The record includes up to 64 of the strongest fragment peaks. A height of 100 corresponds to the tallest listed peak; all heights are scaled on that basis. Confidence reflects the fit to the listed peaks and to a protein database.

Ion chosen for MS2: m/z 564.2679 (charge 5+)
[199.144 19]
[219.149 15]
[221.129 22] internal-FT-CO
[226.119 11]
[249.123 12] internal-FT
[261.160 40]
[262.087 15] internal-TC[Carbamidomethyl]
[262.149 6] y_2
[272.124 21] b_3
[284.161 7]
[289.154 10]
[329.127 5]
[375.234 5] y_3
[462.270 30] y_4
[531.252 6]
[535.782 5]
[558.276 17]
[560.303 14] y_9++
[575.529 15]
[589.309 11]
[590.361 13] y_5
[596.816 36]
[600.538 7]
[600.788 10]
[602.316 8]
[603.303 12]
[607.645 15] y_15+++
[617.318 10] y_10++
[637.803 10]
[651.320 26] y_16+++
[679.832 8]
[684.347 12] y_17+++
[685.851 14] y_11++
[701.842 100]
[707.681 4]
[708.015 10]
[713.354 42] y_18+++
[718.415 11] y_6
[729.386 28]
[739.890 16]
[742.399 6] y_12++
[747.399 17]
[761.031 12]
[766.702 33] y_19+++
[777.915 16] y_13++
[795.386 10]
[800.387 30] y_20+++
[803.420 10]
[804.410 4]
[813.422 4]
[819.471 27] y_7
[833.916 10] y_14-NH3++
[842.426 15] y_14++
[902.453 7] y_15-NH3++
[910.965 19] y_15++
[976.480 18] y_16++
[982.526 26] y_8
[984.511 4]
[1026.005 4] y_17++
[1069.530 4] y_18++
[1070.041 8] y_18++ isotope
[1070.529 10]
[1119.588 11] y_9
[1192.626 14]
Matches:
#1 GDVFTC[Carbamidomethyl]SVMHEALHNHYTQKSISR | 99%
Mods: carbamidomethylation on C6 | Elemental formula: C120H185N37O38S2 | Calculated mass: 2816.3123 Da | Explained intensity: 50% | Cleavages seen: 20 of 23 | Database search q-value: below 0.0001 | Residues the ladder does not order: G1-V3, S23-R24

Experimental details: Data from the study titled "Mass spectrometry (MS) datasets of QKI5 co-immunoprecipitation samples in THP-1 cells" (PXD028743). Sampled organism(s): Homo sapiens. Sample conditions: strain: THP-1; material: nuclear lysate; treatment: anti-QKI5 immunoprecipitation. Digestion was done with trypsin. Mass spectrometer: Q Exactive. Fragmentation method: HCD.